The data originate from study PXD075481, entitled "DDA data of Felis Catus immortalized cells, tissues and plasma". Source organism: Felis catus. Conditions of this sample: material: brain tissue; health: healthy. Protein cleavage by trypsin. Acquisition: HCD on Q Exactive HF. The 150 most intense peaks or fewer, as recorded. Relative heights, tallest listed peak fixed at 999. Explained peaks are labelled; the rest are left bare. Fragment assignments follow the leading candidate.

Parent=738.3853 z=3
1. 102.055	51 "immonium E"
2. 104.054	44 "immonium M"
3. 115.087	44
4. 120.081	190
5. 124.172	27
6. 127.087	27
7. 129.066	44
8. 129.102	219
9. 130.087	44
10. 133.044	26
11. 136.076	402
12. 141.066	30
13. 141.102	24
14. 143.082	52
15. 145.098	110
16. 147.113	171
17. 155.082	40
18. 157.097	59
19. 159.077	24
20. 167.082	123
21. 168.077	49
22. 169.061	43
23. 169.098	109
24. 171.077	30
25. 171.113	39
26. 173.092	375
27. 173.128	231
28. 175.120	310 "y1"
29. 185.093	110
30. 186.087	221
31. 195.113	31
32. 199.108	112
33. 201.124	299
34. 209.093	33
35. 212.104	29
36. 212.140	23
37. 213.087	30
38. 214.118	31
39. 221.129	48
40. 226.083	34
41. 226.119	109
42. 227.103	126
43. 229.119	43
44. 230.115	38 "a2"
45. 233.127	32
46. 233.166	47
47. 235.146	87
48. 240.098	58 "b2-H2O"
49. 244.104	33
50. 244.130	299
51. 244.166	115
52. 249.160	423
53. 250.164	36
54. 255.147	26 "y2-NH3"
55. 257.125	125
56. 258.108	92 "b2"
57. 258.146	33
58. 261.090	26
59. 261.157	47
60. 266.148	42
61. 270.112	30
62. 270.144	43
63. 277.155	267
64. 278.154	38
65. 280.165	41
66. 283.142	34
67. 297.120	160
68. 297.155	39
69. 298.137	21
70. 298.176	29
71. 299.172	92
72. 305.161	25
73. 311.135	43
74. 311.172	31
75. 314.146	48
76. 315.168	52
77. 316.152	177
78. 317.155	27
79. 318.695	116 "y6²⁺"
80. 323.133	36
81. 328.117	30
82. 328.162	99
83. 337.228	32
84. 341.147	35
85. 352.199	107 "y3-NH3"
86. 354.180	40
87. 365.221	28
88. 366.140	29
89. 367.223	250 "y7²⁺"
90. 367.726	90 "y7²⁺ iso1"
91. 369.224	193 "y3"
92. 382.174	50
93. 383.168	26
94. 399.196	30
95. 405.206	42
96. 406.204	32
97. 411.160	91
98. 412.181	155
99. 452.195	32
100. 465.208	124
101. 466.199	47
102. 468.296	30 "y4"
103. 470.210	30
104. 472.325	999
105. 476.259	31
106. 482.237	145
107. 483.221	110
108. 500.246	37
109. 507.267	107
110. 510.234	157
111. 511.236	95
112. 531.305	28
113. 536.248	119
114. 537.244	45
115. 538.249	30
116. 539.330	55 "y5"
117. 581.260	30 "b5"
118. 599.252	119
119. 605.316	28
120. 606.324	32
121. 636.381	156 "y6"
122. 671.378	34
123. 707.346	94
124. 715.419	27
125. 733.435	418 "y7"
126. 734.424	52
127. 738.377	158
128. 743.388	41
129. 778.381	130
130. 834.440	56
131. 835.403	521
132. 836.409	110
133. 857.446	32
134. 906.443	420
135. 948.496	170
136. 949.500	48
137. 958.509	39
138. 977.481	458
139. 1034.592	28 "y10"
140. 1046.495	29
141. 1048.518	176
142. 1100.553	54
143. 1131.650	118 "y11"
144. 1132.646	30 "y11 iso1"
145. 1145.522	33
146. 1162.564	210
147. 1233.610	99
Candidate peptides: {"QEPEPGPSMEPSLTPPAVPPR": "90%"}
Modifications: none
Elemental formula: C97H153N25O32S
Error: +22.9 ppm
Bond coverage: 10 of 20
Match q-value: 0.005
Taxon: Felis catus
Neutral mass: 2212.134 Da